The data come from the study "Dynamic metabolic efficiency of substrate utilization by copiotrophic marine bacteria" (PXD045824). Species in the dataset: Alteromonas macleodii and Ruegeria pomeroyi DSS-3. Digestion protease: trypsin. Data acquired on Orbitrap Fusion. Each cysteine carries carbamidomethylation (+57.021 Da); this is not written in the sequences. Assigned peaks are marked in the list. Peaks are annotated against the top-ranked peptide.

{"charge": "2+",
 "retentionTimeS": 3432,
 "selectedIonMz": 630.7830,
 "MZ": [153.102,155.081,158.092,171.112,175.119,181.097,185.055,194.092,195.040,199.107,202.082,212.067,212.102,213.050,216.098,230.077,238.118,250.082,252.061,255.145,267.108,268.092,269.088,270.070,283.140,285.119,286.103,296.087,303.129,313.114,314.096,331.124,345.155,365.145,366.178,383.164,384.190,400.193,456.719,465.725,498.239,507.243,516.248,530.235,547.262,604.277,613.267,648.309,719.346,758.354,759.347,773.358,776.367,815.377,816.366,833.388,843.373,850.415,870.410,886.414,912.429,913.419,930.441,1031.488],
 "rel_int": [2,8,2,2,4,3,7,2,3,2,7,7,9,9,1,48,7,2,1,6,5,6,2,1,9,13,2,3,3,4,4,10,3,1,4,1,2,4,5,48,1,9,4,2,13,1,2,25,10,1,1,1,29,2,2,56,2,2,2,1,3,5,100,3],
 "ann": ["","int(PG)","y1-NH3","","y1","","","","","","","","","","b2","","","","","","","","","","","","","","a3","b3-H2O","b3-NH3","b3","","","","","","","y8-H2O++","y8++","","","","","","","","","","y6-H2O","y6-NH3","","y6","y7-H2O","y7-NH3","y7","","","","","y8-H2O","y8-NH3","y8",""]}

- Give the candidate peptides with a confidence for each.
  QSDPGDTTHFR
How sure: very strong